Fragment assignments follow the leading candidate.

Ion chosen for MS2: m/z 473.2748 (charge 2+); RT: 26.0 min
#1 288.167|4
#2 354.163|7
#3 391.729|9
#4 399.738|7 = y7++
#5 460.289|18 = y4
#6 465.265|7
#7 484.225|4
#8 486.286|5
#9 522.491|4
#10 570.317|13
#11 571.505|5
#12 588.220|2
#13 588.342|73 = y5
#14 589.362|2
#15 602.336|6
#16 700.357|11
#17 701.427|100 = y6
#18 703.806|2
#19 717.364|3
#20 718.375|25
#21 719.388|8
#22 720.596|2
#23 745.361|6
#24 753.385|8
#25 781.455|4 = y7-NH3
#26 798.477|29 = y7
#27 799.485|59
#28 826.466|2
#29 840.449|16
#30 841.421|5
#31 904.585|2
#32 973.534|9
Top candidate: FPLQTLAR, 98%
Formula: C44H72N12O11 | Calculated mass: 944.5444 Da | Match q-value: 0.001

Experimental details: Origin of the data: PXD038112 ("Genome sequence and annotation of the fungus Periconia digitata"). Taxonomy: Periconia digitata. Recorded for this sample: strain: Y3 (CNCM I-4278); material: mycelium. Peptides were generated by digestion with trypsin. The peptides were measured on timsTOF Pro.